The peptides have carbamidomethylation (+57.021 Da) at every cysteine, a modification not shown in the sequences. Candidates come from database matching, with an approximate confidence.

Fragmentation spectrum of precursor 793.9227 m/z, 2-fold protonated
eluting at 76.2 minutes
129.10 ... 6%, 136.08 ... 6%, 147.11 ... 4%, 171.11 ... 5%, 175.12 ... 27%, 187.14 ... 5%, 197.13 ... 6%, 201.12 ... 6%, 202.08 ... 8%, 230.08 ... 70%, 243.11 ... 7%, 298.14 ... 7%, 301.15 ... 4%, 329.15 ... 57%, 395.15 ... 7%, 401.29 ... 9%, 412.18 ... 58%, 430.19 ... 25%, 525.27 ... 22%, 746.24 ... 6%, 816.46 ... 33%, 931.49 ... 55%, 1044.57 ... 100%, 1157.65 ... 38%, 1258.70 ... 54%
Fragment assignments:
ion	m/z
y1 +R	175.12
y3 +LI	401.29
y7	816.46
y8 +D	931.49
y9 +I	1044.57
y10 +I	1157.65
y11 +T	1258.70
b2 +ND	230.08
b3 +V	329.15
b4 +T	430.19
b4-H2O	412.18
b5-H2O	525.27
a2	202.08
a3	301.15
int VT	201.12
What it could be:
  NDVTIIDTNAELIR (confidence 0.99)
Calculated mass: 1585.8312 Da; Precursor error: -0.2 ppm; Explained intensity: 91%; Cleavages seen: 8 of 13; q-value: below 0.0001; Precursor neutral mass: 1585.831 Da

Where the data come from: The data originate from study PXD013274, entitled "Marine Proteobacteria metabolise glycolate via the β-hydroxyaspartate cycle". Sample from Paracoccus denitrificans PD1222. Experimental condition: strain: PD1222; material: cells; time: mid-exponential phase; extract: SDS lysate, tryptic peptides (SP3). Cleaved with trypsin. Instrument of acquisition: Q Exactive.